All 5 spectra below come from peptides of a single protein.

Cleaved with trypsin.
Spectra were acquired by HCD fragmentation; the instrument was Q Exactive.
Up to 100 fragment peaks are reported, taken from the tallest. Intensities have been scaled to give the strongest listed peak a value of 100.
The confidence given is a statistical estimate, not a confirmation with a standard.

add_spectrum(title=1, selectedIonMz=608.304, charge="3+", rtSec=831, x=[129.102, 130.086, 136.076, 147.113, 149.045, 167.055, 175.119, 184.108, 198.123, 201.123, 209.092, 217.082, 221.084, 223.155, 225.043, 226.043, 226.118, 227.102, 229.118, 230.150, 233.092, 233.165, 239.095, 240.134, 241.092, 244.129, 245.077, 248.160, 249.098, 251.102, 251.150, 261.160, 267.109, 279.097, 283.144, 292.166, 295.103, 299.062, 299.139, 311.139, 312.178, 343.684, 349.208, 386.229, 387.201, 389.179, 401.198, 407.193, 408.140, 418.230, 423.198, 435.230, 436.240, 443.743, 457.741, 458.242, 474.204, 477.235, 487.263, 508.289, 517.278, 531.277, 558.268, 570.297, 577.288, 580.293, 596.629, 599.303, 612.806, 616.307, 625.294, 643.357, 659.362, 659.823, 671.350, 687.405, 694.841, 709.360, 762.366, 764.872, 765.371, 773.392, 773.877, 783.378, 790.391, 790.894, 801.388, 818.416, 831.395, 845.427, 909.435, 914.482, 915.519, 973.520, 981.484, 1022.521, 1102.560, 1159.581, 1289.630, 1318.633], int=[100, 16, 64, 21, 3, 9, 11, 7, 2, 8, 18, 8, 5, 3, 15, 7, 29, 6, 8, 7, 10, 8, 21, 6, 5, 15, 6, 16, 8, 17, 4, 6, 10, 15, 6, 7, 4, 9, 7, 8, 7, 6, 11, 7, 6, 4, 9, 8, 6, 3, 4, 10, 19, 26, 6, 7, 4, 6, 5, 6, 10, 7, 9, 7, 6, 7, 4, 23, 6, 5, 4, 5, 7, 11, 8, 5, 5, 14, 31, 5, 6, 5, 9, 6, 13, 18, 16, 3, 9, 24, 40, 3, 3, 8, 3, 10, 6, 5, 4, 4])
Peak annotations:
147.113  y1+ +K
248.160  y2+ +T
349.208  y3+ +T
436.240  y4+ +S
599.303  y5+ +Y
762.366  y6+ +Y
909.435  y7+ +F
1022.521  y8+ +I
1159.581  y9+ +H
580.293  y9++
790.391  y12++ +YKE
244.129  b2+ +DK
407.193  b3+ +Y
801.388  b6+ +KEH
401.198  b6++
457.741  b7++ +I
531.277  b8++ +F
612.806  b9++ +Y
129.102  y1-H2O+
130.086  y1-NH3+
230.150  y2-H2O+
418.230  y4-H2O+
845.427  y13-H2O++
226.118  b2-H2O+
227.102  b2-NH3+
389.179  b3-H2O+
517.278  b4-H2O+
783.378  b6-H2O+
773.392  a6+
223.155  int(HI-CO)
233.092  int(YS-H2O)
233.165  int(IF-CO)
249.098  int(EH-H2O)
251.102  int(YS)
251.150  int(HI)
261.160  int(IF)
267.109  int(EH)
283.144  int(FY-CO)
292.166  int(KY)
311.139  int(FY)
474.204  int(FYY)
508.289  int(KEHI)
558.268  int(YKEH)
136.076  imm Y
458.242  b7++ isotope
790.894  y12++ isotope
Proposed peptides:
- DKYKEHIFYYSTTK [99%]

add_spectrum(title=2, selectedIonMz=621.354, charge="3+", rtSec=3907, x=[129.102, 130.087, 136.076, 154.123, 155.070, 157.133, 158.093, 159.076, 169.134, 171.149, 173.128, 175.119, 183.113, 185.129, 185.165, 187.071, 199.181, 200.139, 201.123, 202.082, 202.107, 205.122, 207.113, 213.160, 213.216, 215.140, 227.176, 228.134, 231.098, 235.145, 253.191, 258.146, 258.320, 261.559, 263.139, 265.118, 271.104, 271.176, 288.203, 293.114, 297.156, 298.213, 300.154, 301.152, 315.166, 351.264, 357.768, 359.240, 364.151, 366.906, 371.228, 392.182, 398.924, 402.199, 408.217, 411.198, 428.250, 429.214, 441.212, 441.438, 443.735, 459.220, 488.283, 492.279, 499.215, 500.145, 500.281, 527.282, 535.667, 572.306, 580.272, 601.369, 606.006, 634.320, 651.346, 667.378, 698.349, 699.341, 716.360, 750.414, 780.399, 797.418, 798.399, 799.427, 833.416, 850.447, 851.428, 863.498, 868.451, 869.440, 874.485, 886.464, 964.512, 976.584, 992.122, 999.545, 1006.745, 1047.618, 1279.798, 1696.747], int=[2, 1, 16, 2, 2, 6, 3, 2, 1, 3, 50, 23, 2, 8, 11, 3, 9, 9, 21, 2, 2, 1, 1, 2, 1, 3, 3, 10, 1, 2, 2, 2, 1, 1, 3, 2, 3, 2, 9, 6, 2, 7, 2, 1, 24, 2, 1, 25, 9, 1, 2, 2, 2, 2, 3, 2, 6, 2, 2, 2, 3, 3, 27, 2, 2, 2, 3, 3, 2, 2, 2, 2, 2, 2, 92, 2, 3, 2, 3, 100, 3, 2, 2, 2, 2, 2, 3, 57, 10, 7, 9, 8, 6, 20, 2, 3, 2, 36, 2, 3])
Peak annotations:
175.119  y1+ +R
288.203  y2+ +L
359.240  y3+ +A
488.283  y4+ +E
651.346  y5+ +Y
750.414  y6+ +V
863.498  y7+ +I
976.584  y8+ +I
1047.618  y9+ +A
201.123  b2+ +SL
315.166  b3+ +N
428.250  b4+ +L
716.360  b7+ +SNS
886.464  b9+ +VA
999.545  b10+ +I
158.093  y1-NH3+
271.176  y2-NH3+
634.320  y5-NH3+
183.113  b2-H2O+
297.156  b3-H2O+
698.349  b7-H2O+
797.418  b8-H2O+
798.399  b8-NH3+
868.451  b9-H2O+
869.440  b9-NH3+
173.128  a2+
157.133  int(AI-CO)
185.129  int(AI)
185.165  int(IV-CO)
199.181  int(II-CO)
200.139  int(LN-CO)
202.082  int(SN)
213.160  int(IV)
227.176  int(II)
228.134  int(LN)
235.145  int(VY-CO)
258.146  int(SVA)
263.139  int(VY)
265.118  int(YE-CO)
293.114  int(YE)
298.213  int(AII)
301.152  int(NSV)
364.151  int(YEA)
371.228  int(SVAI)
392.182  int(VYE)
402.199  int(LSNS)
136.076  imm Y
Proposed peptides:
- SLNLSNSVAIIVYEALR [99%]

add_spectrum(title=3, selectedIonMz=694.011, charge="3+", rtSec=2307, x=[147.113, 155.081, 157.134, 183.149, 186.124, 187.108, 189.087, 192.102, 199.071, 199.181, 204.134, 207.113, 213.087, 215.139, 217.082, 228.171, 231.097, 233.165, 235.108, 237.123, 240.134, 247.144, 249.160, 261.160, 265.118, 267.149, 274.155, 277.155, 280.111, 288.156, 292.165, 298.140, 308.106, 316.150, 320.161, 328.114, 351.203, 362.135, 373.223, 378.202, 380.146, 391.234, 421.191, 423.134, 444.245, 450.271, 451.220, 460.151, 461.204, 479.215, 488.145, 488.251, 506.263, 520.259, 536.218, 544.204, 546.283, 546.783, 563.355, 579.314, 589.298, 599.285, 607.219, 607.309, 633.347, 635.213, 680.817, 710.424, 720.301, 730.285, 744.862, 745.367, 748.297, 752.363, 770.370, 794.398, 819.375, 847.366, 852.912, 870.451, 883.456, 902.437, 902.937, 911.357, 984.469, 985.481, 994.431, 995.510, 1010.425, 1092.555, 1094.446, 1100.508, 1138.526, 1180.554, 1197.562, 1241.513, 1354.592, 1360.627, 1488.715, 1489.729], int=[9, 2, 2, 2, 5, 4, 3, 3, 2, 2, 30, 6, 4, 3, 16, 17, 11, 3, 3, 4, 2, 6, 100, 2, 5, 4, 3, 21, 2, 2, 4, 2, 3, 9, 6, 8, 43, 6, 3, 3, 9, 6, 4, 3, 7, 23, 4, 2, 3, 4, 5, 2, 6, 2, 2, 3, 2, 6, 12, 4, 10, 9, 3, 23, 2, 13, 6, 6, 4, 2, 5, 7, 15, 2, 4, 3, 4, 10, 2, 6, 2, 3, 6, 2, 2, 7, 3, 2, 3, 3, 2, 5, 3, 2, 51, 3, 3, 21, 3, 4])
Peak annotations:
147.113  y1+ +K
204.134  y2+ +G
351.203  y3+ +F
450.271  y4+ +V
563.355  y5+ +I
710.424  y6+ +F
870.451  y7+ +C(cam)
985.481  y8+ +D
1100.508  y9+ +D
1197.562  y10+ +P
599.285  y10++
1360.627  y11+ +Y
680.817  y11++
1488.715  y12+ +K
744.862  y12++
794.398  y13++ +V
902.437  y15++ +TD
277.155  b2+ +LY
378.202  b3+ +T
883.456  b7+
186.124  y2-H2O+
187.108  y2-NH3+
249.160  a2+
189.087  int(TD-CO)
199.071  int(TD-H2O)
213.087  int(PD)
217.082  int(TD)
228.171  int(VK)
233.165  int(FI-CO)
237.123  int(YT-CO)
247.144  int(VF)
261.160  int(FI)
265.118  int(YT)
280.111  int(C(cam)F-CO)
292.165  int(KY)
298.140  int(TDV-H2O)
308.106  int(C(cam)F)
316.150  int(TDV)
328.114  int(PDD)
362.135  int(YTD-H2O)
380.146  int(YTD)
391.234  int(VKY)
421.191  int(C(cam)FI)
423.134  int(DC(cam)F)
444.245  int(TDVK)
479.215  int(YTDV)
488.145  int(PDDC(cam))
506.263  int(DVKY)
520.259  int(C(cam)FIV)
536.218  int(DC(cam)FI)
635.213  int(PDDC(cam)F)
748.297  int(PDDC(cam)FI)
745.367  y12++ isotope
902.937  y15++ isotope
1489.729  y12+ isotope
Proposed peptides:
- LYTDVKYPDDC(cam)FIVFGK [99%]

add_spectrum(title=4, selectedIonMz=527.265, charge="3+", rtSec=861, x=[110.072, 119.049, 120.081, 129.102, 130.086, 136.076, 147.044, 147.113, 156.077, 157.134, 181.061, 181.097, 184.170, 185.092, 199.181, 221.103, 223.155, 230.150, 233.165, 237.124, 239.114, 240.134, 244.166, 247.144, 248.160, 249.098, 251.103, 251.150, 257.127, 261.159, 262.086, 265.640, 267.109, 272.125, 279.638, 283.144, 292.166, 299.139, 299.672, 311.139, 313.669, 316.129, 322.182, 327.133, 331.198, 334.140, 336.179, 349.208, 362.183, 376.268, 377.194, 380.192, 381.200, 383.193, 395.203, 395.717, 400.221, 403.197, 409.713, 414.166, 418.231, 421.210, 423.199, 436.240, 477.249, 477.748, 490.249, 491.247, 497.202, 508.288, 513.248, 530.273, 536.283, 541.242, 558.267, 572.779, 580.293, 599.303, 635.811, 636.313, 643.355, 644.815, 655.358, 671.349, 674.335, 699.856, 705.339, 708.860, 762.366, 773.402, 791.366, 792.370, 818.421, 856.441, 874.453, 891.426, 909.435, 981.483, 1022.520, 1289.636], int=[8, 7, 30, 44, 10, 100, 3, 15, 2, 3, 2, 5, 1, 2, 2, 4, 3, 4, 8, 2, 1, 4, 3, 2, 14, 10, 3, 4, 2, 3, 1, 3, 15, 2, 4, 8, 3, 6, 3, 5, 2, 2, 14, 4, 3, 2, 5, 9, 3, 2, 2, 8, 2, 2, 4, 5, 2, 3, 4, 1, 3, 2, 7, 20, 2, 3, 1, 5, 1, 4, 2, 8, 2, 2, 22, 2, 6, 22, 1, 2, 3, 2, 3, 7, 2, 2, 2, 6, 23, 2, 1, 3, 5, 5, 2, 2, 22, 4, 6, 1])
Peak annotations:
147.113  y1+ +K
248.160  y2+ +T
349.208  y3+ +T
436.240  y4+ +S
599.303  y5+ +Y
762.366  y6+ +Y
909.435  y7+ +F
1022.520  y8+ +I
580.293  y9++ +H
644.815  y10++ +E
708.860  y11++ +K
292.166  b2+ +YK
421.210  b3+ +E
558.267  b4+ +H
279.638  b4++
671.349  b5+ +I
336.179  b5++
818.421  b6+ +F
409.713  b6++
981.483  b7+ +Y
491.247  b7++
572.779  b8++ +Y
129.102  y1-H2O+
130.086  y1-NH3+
230.150  y2-H2O+
331.198  y3-H2O+
418.231  y4-H2O+
891.426  y7-H2O+
635.811  y10-H2O++
699.856  y11-H2O++
403.197  b3-H2O+
541.242  b4-NH3+
530.273  a4+
643.355  a5+
223.155  int(HI-CO)
233.165  int(IF-CO)
239.114  int(EH-CO)
249.098  int(EH-H2O)
251.103  int(YS)
251.150  int(HI)
261.159  int(IF)
267.109  int(EH)
283.144  int(FY-CO)
299.139  int(YY-CO)
311.139  int(FY)
327.133  int(YY)
362.183  int(EHI-H2O)
377.194  int(KEH-H2O)
380.192  int(EHI)
395.203  int(KEH)
414.166  int(YYS)
508.288  int(KEHI)
110.072  imm H
120.081  imm F
136.076  imm Y
636.313  y10-H2O++ isotope
Proposed peptides:
- YKEHIFYYSTTK [99%]

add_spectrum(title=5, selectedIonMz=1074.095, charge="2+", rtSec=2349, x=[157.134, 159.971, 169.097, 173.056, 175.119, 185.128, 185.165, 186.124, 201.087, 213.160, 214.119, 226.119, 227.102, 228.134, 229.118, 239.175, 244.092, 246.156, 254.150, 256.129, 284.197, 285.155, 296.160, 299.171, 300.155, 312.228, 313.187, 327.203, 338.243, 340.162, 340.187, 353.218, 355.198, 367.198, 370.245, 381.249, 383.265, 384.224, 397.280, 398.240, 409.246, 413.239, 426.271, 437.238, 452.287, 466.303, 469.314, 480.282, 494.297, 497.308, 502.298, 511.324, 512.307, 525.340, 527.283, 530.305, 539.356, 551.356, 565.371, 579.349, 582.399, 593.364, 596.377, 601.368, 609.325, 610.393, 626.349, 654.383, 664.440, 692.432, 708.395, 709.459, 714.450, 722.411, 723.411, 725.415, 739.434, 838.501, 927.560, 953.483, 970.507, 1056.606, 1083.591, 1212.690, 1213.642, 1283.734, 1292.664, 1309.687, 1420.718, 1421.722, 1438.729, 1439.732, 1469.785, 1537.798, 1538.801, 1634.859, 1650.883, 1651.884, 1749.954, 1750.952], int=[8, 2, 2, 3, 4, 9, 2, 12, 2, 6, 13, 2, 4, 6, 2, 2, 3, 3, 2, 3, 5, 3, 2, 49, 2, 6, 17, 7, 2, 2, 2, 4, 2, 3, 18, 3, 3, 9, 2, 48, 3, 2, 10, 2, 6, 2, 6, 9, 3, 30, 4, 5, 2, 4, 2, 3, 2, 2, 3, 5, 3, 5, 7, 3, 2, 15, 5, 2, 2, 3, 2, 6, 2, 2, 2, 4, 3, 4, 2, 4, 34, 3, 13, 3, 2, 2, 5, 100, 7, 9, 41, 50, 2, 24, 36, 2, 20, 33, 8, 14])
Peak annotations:
175.119  y1+ +R
246.156  y2+ +A
530.305  y5+ +GNI
970.507  y9+
1083.591  y10+ +I
1309.687  y12+ +PE
1438.729  y13+ +E
1537.798  y14+ +V
1650.883  y15+ +L
1749.954  y16+ +V
185.128  b2+ +AI
299.171  b3+ +N
398.240  b4+ +V
497.308  b5+ +V
610.393  b6+ +L
709.459  b7+ +V
838.501  b8+ +E
953.483  y9-NH3+
1292.664  y12-NH3+
1420.718  y13-H2O+
480.282  b5-NH3+
593.364  b6-NH3+
692.432  b7-NH3+
157.134  a2+
370.245  a4+
469.314  a5+
582.399  a6+
185.165  int(VL-CO)
186.124  int(NV-CO)
213.160  int(VL)
214.119  int(NV)
226.119  int(PQ)
227.102  int(EP)
228.134  int(IN)
229.118  int(VE)
285.155  int(GNI)
312.228  int(VVL)
313.187  int(NVV)
327.203  int(INV)
340.162  int(PQN)
340.187  int(PEI)
426.271  int(INVV)
437.238  int(PEIP)
1421.722  y13-H2O+ isotope
1439.732  y13+ isotope
1538.801  y14+ isotope
1651.884  y15+ isotope
1750.952  y16+ isotope
Proposed peptides:
- AINVVLVEPEIPQNTGNIAR [99%]

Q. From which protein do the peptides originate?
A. Putative tRNA (cytidine(34)-2'-O)-methyltransferase (Cthe_0127, A3DBN9, Acetivibrio thermocellus).

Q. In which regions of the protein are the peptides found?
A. AINVVLVEPEIPQNTGNIAR (2-21), DKYKEHIFYYSTTK (69-82), YKEHIFYYSTTK (71-82), LYTDVKYPDDCFIVFGK (86-102), SLNLSNSVAIIVYEALR (130-146).

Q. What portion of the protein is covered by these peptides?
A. Coverage 41% (68/164 residues).